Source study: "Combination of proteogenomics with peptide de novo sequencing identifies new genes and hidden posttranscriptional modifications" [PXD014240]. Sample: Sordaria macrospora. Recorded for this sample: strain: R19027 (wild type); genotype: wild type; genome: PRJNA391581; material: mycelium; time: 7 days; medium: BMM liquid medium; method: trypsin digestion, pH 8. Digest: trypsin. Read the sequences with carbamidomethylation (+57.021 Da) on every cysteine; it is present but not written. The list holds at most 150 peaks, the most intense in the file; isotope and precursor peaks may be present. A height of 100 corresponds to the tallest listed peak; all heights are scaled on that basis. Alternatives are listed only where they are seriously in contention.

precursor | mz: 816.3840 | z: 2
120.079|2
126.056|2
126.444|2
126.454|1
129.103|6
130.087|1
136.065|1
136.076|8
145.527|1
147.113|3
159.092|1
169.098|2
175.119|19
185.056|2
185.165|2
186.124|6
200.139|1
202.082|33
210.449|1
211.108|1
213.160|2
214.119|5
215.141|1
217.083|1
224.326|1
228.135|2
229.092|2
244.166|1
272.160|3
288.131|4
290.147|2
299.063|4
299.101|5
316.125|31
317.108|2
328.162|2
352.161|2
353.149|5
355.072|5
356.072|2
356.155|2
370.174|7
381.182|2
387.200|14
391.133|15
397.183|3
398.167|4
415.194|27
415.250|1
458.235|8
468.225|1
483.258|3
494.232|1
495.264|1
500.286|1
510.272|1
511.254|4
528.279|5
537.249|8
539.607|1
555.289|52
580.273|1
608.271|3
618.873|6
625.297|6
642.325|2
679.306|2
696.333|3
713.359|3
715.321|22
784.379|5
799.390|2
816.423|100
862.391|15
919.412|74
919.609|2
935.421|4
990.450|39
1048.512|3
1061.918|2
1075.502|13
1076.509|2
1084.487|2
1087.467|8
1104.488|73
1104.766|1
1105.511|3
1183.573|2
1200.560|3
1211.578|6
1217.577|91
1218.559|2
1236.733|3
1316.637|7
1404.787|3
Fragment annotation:
1217.577 → y11
919.412 → y8
1104.488 → y10
555.289 → y5
990.450 → y9
202.082 → b2
316.125 → b3
415.194 → b4
715.321 → y6
175.119 → y1
862.391 → y7
387.200 → a4
458.235 → y4
1087.467 → y10-NH3
1316.637 → y12
625.297 → b6-NH3
186.124 → internal NV-CO
299.101 → b3-NH3
214.119 → internal NV
528.279 → b5
288.131 → a3
511.254 → b5-NH3
398.167 → b4-NH3
713.359 → b7
397.183 → b4-H2O
696.333 → b7-NH3
1200.560 → y11-NH3
120.079 → imm F
185.056 → b2-NH3
290.147 → y2
185.165 → internal VL-CO
229.092 → internal NN
328.162 → internal NNV
642.325 → b6
169.098 → internal PA
228.135 → internal LN
213.160 → internal VL
510.272 → b5-H2O
500.286 → a5
200.139 → internal LN-CO
Putative peptide: SNNVLNAGFCPPADR (very likely, 95%)
Modified residues: only the fixed ones
Molecular formula: C68H106N22O23S
Calculated monoisotopic mass: 1630.7522 Da
Matched intensity: 69%
Bond coverage: 12 of 14
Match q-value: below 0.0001
Taxon: Sordaria macrospora
Observed mass: 1630.753 Da